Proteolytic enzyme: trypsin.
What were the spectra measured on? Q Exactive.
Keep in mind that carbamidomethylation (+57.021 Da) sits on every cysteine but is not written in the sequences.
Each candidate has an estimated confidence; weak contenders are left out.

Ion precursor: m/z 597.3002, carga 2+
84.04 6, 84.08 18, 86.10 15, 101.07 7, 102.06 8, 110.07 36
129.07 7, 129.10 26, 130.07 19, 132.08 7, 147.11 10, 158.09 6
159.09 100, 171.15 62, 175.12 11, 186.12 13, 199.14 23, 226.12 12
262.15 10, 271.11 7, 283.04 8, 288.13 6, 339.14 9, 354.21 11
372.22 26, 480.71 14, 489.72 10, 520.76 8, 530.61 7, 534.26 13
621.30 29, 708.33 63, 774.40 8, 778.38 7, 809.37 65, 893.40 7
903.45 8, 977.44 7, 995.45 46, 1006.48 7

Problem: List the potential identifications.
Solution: VVWTSSSNASR [99%]

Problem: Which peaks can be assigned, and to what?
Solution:
mz,ion
175.12,y1+
262.15,y2+
534.26,y5+
621.30,y6+
708.33,y7+
809.37,y8+
995.45,y9+
199.14,b2+
158.09,y1-NH3+
977.44,y9-H2O+
489.72,y9-NH3++
171.15,a2+
288.13,WT internal
159.09,immonium W

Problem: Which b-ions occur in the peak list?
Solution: b2.